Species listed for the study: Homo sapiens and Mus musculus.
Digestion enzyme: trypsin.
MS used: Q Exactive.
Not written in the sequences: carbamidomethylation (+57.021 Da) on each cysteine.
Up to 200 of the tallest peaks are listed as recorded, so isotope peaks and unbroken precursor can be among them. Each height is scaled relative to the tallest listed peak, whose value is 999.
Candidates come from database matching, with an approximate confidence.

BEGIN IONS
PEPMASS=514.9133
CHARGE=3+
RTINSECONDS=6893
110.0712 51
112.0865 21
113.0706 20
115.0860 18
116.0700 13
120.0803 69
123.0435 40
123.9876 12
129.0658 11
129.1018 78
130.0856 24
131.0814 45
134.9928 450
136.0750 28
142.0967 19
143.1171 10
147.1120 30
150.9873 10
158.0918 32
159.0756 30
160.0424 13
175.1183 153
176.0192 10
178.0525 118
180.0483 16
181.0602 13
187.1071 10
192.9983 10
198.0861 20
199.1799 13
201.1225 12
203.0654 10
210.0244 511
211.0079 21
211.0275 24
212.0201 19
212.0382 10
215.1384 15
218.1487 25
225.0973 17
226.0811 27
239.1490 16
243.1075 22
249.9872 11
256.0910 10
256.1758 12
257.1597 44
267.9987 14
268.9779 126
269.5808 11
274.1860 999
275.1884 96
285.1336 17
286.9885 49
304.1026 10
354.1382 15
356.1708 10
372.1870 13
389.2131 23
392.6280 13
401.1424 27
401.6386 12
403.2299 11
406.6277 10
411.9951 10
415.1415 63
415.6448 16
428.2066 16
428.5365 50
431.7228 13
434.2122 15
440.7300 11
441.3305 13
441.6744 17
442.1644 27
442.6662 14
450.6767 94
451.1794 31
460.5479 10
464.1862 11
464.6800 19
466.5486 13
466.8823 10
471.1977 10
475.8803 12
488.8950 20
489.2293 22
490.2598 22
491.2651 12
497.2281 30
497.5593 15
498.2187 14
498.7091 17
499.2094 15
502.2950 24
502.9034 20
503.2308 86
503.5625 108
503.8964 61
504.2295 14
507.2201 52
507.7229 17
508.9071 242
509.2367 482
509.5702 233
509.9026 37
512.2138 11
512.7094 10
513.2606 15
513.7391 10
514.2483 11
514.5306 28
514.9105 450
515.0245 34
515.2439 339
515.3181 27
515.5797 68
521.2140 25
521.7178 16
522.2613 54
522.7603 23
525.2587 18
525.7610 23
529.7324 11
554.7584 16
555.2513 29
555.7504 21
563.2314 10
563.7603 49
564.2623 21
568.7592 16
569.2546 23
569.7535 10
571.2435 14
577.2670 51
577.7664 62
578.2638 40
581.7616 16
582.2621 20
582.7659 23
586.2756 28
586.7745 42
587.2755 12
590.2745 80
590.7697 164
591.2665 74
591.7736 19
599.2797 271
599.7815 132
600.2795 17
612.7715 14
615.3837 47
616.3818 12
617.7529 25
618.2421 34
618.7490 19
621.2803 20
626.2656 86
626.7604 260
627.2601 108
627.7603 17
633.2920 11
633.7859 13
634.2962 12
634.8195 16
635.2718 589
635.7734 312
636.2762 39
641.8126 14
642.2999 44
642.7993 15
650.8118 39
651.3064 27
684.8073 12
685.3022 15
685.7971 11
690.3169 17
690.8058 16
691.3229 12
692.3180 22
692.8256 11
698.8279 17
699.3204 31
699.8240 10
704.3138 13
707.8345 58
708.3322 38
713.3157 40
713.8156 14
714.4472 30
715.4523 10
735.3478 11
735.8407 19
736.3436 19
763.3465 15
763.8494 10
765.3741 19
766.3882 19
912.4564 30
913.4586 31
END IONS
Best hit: QNQEYQVLLDVR, carrying a calcium ion in place of two protons (+37.947 Da) at an undetermined site
Conf.: 90%
Peaks accounted for:
- 112.09: imm. R-NH3
- 136.08: imm. Y
- 158.09: y1-NH3
- 175.12: y1
- 225.10: b2-H2O
- 226.08: b2-NH3
- 243.11: b2
- 256.18: y2-H2O
- 257.16: y2-NH3
- 274.19: y2
- 275.19: y2 isotope
- 354.14: b3-NH3
- 372.19: y3-NH3
- 389.21: y3
- 434.21: y10^3
- 502.30: y4
- 508.91: precursor-H2O^3
- 509.24: precursor-NH3^3
- 509.57: precursor-NH3^3 isotope
- 509.90: precursor-NH3^3 2nd isotope
- 514.91: precursor^3
- 515.24: precursor^3 isotope
- 515.58: precursor^3 2nd isotope
- 615.38: y5
- 616.38: y5 isotope
- 641.81: y10-H2O^2
- 642.30: y10-NH3^2
- 642.80: y10-NH3^2 isotope
- 650.81: y10^2
- 698.83: y11-H2O^2
- 699.32: y11-NH3^2
- 699.82: y11-NH3^2 isotope
- 707.83: y11^2
- 708.33: y11^2 isotope
- 714.45: y6
- 715.45: y6 isotope